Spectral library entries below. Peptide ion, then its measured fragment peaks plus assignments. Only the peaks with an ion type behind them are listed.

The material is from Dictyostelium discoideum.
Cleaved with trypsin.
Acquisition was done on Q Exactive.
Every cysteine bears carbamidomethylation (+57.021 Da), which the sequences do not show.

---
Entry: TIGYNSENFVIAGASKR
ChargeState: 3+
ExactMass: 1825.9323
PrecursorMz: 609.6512
moz: [136.076, 175.118, 187.144, 193.097, 215.138, 221.091, 272.162, 335.133, 422.165, 518.303, 589.339, 696.858, 702.428, 798.400, 801.486, 806.903, 807.407, 861.369, 948.562, 1062.612, 1191.630]
I: [20, 7, 100, 13, 15, 4, 7, 4, 5, 21, 36, 8, 44, 5, 21, 12, 15, 5, 8, 8, 5]
assignment: ["imm Y", "y1", "a2", "GY-CO internal", "b2", "GY internal", "b3", "GYN internal", "GYNS internal", "y5", "y6", "y13^2", "y7", "y15-NH3^2", "y8", "y15^2", "y15^2 iso1", "b8-H2O", "y9", "y10", "y11"]
Confidence in the match: 99%

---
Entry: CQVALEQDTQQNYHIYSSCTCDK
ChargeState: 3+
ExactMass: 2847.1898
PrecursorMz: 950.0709
moz: [262.140, 271.085, 272.068, 289.096, 345.141, 360.169, 370.153, 371.137, 388.164, 422.166, 441.190, 442.174, 459.200, 523.218, 572.279, 683.239, 701.329, 770.286, 857.311, 893.361, 952.893, 1001.404, 1002.374, 1010.405, 1010.909, 1020.378, 1065.922, 1074.461, 1129.943, 1133.457, 1138.969, 1186.971, 1195.500, 1222.495, 1231.022, 1270.516, 1280.545, 1433.566, 1547.613, 1658.646]
I: [8, 8, 16, 100, 3, 10, 6, 12, 64, 15, 5, 15, 23, 9, 9, 5, 4, 16, 25, 4, 12, 4, 5, 8, 15, 51, 12, 4, 14, 23, 20, 6, 14, 7, 25, 28, 8, 11, 13, 6]
assignment: ["y2", "b2-H2O", "b2-NH3", "b2", "QDT internal", "a3", "b3-H2O", "b3-NH3", "b3", "y3", "b4-H2O", "b4-NH3", "b4", "y4", "b5", "y5", "b6", "y6", "y7", "y14-H2O^2", "y15^2", "y16-H2O^2", "y8-H2O", "y16^2", "y16^2 iso1", "y8", "y17-NH3^2", "y17^2", "y18-H2O^2", "y9", "y18^2", "y19-NH3^2", "y19^2", "y20-NH3^2", "y20^2", "y10", "y21^2", "y11", "y12", "y13-NH3"]
Confidence in the match: 99%